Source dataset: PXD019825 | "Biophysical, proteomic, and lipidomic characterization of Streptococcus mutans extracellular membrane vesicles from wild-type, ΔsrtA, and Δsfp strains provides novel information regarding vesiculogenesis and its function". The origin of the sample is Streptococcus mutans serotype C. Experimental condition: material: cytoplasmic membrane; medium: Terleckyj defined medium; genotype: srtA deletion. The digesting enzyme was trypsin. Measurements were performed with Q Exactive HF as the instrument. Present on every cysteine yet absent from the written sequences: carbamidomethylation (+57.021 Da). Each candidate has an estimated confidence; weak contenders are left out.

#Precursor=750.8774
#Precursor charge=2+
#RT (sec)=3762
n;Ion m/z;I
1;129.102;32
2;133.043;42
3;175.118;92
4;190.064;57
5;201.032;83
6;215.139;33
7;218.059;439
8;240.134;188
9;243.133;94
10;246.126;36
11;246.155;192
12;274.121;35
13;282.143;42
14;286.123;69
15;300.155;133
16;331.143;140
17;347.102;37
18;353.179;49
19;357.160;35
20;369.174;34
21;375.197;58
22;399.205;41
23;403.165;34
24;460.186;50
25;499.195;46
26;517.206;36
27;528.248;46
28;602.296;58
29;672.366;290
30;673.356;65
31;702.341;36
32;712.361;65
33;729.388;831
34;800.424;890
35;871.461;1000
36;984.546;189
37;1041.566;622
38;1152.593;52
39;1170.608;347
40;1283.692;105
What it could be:
  GCLEGLAAGPSLEAR [99%]
Theoretical neutral mass: 1499.7402 Da
Precursor error: +0.0 ppm
Intensity explained: 89%
Cleavages seen: 11 of 14
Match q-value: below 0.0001
Stretches of unproven order: G1-C2, P10-L12
Peak identities: {"871.461": "y9", "800.424": "y8", "729.388": "y7", "1041.566": "y11", "218.059": "b2", "1170.608": "y12", "672.366": "y6", "246.155": "y2", "984.546": "y10", "331.143": "b3", "300.155": "int(LEG)", "1283.692": "y13", "243.133": "int(LE)", "175.118": "y1", "712.361": "y7-NH3", "375.197": "y3", "190.064": "a2", "1152.593": "y12-H2O", "460.186": "b4", "499.195": "b5-H2O", "282.143": "int(LEG-H2O)", "133.043": "C(cam) immonium", "246.126": "int(CL-CO)", "517.206": "b5", "274.121": "int(CL)", "403.165": "int(CLE)", "215.139": "int(LE-CO)"}